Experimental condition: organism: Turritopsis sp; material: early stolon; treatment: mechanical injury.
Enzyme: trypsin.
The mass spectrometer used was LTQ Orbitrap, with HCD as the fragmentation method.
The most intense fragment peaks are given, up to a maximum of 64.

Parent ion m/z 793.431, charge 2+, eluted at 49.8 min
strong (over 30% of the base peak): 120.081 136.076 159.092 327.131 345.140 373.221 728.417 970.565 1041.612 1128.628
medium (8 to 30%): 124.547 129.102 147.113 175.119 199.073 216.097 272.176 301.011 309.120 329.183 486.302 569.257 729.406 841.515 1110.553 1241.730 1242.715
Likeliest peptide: ESQISAEIELLPTR
Conf.: almost certain, 99%
Competing matches: nothing close
Formula: C68H116N18O25; Theoretical neutral mass: 1584.8359 Da; Share of listed intensity explained: 62%; Precursor neutral mass: 1584.847 Da
Fragment assignments:
175.119 y1
199.073 b2-H2O
216.097 int. SQ
327.131 b3-H2O
329.183 int. SQI
345.140 b3
373.221 y3
486.302 y4
728.417 y6
841.515 y7
970.565 y8
1041.612 y9
1128.628 y10
1241.730 y11